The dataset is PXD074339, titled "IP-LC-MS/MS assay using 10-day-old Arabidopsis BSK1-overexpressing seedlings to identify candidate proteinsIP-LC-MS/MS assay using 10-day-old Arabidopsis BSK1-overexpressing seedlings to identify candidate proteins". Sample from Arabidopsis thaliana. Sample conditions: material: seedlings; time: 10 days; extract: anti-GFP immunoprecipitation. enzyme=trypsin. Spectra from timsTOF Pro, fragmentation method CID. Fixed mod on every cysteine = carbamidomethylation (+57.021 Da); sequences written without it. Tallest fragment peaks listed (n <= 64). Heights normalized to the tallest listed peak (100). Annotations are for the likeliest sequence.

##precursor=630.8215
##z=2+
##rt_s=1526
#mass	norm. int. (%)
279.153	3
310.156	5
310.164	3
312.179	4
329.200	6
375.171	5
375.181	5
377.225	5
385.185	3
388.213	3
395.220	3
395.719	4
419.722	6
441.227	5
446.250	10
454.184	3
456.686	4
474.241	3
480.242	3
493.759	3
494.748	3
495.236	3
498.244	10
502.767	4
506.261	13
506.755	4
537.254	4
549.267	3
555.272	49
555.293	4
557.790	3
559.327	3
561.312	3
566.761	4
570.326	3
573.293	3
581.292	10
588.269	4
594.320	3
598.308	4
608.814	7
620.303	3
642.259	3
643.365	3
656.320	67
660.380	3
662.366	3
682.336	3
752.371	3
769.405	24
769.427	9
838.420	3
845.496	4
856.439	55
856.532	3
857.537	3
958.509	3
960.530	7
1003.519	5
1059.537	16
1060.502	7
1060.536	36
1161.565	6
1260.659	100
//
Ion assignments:
312.18	y2 +HR
441.23	y3 +E
498.24	y4 +G
555.27	y5 +G
656.32	y6 +T
769.41	y7 +I
856.44	y8 +S
1003.52	y9 +F
1060.54	y10 +G
1161.57	y11 +T
581.29	y11^2+
480.24	y4-18
537.25	y5-18
752.37	y7-17
838.42	y8-18
419.72	y8-18^2+
474.24	b5-18
Call: VTGFSITGGEHR
Match probability: 0.99
Chemical formula: C54H85N17O18
Calculated mass: 1259.6258 Da
Precursor error: +2.1 ppm
Cleavages seen: 10 of 11
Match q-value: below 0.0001
Observed mass: 1259.628 Da
Order not shown by the fragments: H11-R12